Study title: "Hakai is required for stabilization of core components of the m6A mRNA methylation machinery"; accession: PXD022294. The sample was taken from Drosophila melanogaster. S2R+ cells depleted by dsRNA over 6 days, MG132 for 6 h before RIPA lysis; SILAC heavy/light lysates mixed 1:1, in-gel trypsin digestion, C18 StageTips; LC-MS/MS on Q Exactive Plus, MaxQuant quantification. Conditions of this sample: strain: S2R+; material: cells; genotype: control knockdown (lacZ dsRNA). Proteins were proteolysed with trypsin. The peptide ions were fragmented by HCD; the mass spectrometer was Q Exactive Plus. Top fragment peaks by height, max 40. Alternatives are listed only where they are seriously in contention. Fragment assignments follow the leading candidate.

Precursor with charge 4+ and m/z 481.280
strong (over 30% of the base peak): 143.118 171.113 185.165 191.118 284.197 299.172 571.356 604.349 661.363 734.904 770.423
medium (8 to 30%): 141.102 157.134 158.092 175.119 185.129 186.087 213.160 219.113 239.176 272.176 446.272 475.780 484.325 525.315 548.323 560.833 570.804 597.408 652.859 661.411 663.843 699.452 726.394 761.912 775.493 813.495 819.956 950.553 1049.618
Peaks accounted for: {"175.119": "y(1) +R", "571.356": "y(5)", "699.452": "y(6) +K", "813.495": "y(7) +N", "950.553": "y(8) +H", "475.780": "y(8)++", "1049.618": "y(9) +V", "525.315": "y(9)++", "560.833": "y(10)++ +A", "604.349": "y(11)++ +S", "734.904": "y(13)++ +FN", "770.423": "y(14)++ +A", "819.956": "y(15)++ +V", "171.113": "b(2) +VA", "284.197": "b(3) +L", "158.092": "y(1)-NH3", "652.859": "y(12)-NH3++", "726.394": "y(13)-NH3++", "761.912": "y(14)-NH3++", "143.118": "a(2)", "157.134": "internal AL-CO", "185.129": "internal AL", "185.165": "internal LV-CO", "191.118": "internal AF-CO", "213.160": "internal LV", "219.113": "internal AF"}
Matches:
1) VALVAFNSAVHNKPSLVR | 99%
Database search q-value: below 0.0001 | Species: Drosophila melanogaster | Observed mass: 1921.091 Da | Stretches of unproven order: V1-A2, F6-N7, P14-V17